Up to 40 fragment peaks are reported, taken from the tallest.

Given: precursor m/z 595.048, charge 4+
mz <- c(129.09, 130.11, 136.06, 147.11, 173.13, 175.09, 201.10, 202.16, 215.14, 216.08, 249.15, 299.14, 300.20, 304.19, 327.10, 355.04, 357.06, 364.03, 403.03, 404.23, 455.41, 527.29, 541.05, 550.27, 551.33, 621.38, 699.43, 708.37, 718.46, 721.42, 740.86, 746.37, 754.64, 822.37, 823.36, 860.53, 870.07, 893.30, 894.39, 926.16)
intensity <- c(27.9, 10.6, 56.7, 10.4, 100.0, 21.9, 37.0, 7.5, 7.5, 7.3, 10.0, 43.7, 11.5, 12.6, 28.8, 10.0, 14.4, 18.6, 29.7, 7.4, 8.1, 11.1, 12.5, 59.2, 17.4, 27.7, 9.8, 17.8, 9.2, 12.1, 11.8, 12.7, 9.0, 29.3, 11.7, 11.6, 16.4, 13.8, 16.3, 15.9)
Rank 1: SIYYITGESKDQVANSAFVER
How sure: 0.99
PTMs: none
Chemical formula: C105H161N27O36
Calculated mass: 2376.1598 Da
Bond coverage: 10 of 20
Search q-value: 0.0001
Precursor neutral mass: 2376.163 Da
Order not fixed by the main ion series: S1-I2, I5-V13, F18-V19
Peaks accounted for: Y immonium = 136.06; a2 = 173.13; y1 = 175.09; b2 = 201.10; y2 = 304.19; b3 = 364.03; b4 = 527.29; y4 = 550.27; y4 13C = 551.33; y5 = 621.38; y6 = 708.37; y7 = 822.37; y7 13C = 823.36; y16-H2O(2+) = 860.53; y8 = 893.30; y17(2+) = 926.16

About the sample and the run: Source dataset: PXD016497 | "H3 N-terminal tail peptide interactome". Species sampled: Xenopus laevis. Experimental condition: material: egg extract; extract: biotinylated H3.3 N-terminal tail peptide pull-down, streptavidin beads. Proteolytic enzyme: trypsin. Data were collected with HCD fragmentation on Orbitrap Fusion. MS2 resolution: low (0.5 m/z tolerance).